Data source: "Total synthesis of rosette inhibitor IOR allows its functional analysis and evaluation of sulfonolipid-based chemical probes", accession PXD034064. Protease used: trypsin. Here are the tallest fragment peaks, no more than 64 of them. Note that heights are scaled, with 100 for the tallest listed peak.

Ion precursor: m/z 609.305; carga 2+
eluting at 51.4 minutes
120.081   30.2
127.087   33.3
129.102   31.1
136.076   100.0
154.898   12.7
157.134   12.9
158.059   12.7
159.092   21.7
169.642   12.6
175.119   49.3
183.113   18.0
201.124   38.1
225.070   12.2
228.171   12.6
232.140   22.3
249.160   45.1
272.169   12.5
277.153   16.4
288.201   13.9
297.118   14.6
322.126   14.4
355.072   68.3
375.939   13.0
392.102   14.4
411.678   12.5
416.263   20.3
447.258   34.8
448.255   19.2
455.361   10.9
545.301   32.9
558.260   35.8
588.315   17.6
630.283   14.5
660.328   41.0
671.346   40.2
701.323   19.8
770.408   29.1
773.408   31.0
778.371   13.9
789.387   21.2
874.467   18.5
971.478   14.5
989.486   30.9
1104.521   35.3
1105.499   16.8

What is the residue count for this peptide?
A total of 10 residues.

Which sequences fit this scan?
LDDTLDEQLR 0.99

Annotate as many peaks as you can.
y1 = 175.119, y2 = 288.201, y3 = 416.263, y4 = 545.301, y5 = 660.328, y6 = 773.408, y7 = 874.467, y8 = 989.486, y9 = 1104.521, y8-H2O = 971.478, a2 = 201.124